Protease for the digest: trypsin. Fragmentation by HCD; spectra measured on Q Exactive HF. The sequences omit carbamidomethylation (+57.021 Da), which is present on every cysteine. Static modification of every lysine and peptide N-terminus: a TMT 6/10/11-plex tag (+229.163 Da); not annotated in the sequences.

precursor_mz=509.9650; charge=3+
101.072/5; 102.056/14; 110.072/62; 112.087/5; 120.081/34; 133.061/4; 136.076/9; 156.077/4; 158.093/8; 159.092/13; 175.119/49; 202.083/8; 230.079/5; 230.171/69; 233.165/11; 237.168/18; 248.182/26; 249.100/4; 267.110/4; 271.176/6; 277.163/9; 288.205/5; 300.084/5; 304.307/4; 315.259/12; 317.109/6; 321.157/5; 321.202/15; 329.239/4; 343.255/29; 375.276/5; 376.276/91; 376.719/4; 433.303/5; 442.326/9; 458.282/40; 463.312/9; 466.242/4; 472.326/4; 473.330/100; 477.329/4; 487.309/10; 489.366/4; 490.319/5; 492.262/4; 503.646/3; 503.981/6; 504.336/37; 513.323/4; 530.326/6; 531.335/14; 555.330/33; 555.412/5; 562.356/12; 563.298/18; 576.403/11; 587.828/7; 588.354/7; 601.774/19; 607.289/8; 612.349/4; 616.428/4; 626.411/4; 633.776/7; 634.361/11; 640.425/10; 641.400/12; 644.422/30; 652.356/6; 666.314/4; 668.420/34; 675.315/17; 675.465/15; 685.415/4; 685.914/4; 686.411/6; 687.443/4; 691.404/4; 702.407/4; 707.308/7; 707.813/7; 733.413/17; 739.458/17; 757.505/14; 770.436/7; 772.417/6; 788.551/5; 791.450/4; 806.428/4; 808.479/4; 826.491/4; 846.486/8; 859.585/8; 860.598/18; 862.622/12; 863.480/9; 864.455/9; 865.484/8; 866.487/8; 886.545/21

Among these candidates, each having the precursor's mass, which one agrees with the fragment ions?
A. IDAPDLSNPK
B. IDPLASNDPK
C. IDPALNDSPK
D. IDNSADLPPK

Answer: B

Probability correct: 99%
Explained peaks: 473.330 = y2, 376.276 = y1, 230.171 = whole tag, 458.282 = b2, 668.420 = b4, 555.330 = b3, 343.255 = b1, 237.168 = y2^2+, 739.458 = b5, 315.259 = a1, 640.425 = a4, 588.354 = y3, 317.109 = int. SND, 826.491 = b6, 702.407 = y4, 808.479 = b6-18
Probable co-eluting peptide: ITSLIEHQK [z=3] - 504.336 = y2, 531.335 = b3, 644.422 = b4, 757.505 = b5, 770.436 = y4, 886.545 = b6